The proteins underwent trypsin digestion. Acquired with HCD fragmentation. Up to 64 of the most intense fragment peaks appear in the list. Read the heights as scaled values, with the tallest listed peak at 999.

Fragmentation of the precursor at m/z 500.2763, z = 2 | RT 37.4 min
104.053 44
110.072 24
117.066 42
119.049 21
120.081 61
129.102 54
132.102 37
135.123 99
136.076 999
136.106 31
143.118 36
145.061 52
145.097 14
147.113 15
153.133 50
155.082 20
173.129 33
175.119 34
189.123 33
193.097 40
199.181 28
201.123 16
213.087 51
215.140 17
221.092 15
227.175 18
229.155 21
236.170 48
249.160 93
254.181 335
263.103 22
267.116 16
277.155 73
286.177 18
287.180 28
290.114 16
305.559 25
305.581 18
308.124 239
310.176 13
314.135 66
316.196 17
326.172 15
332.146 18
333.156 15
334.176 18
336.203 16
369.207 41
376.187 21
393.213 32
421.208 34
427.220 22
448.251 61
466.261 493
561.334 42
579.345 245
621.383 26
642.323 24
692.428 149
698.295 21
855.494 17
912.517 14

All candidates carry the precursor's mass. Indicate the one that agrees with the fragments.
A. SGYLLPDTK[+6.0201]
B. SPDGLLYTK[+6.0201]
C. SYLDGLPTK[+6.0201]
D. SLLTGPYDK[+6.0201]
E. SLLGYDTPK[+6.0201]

SGYLLPDTK[+6.0201], listed as A. Ion types: b and y; matched: 11 for A, 3 for B, 3 for C, 3 for D and 4 for E.

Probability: 99%
Labelled peaks:
- immonium Y, 136.076
- y4, 466.261
- y2, 254.181
- y5, 579.345
- b3, 308.124
- y6, 692.428
- y1-18, 135.123
- int. YL-28, 249.160
- int. YL, 277.155
- int. PDT, 314.135
- y4-18, 448.251
- b2, 145.061
- int. PD, 213.087
- y1, 153.133
- y2-18, 236.170
- a2, 117.066
- y5-18, 561.334
- y3, 369.207
- int. GY-28, 193.097
- b4, 421.208
- a4, 393.213
- y1-17, 136.106
- int. LL-28, 199.181
- int. LPDT, 427.220
- int. GYL, 334.176
- int. LL, 227.175
- y7, 855.494
- b3-18, 290.114
- int. GY, 221.092
- int. LPD, 326.172
- y8, 912.517